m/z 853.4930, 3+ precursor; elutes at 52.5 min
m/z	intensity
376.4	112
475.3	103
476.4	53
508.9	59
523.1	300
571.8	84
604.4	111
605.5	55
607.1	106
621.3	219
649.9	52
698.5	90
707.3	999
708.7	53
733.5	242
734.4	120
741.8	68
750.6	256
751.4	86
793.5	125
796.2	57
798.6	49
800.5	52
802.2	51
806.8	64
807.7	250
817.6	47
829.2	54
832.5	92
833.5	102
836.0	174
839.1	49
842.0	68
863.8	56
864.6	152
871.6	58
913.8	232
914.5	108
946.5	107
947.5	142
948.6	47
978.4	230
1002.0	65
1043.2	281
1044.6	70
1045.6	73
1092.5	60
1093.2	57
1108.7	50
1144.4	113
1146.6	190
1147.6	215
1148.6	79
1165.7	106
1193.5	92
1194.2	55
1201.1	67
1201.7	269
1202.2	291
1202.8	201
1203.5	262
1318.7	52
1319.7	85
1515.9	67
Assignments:
- y1, 376.4
- y2, 475.3
- y3, 604.4
- y4, 733.5
- y5, 832.5
- y6, 946.5
- y8, 1146.6
- y10, 1318.7
- b5, 1044.6
- b5++, 523.1
- b6++, 571.8
- b7++, 621.3
- b9++, 707.3
- b10++, 750.6
- b13++, 913.8
- b14++, 978.4
- y3 13C, 605.5
- y4 13C, 734.4
Plausible peptides:
1) (+229.16)-NTLK(+229.16)EPVGDSINVEEVK(+229.16) [near certain]
Molecular formula: C104[13C]12H195N24[15N]3O36
Taxon: Mus musculus

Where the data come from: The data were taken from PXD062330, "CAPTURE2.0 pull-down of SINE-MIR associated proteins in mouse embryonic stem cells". Sample source (organism): Mus musculus. Sample details: strain: embryonic stem cells; material: cells; extract: CAPTURE2.0 biotin pull-down (biotinylated dCas9 with MIR-targeting sgRNAs). Digestion protease: trypsin. Spectra were recorded on Orbitrap Eclipse using CID fragmentation. Expect fragment mass errors of up to 0.5 m/z.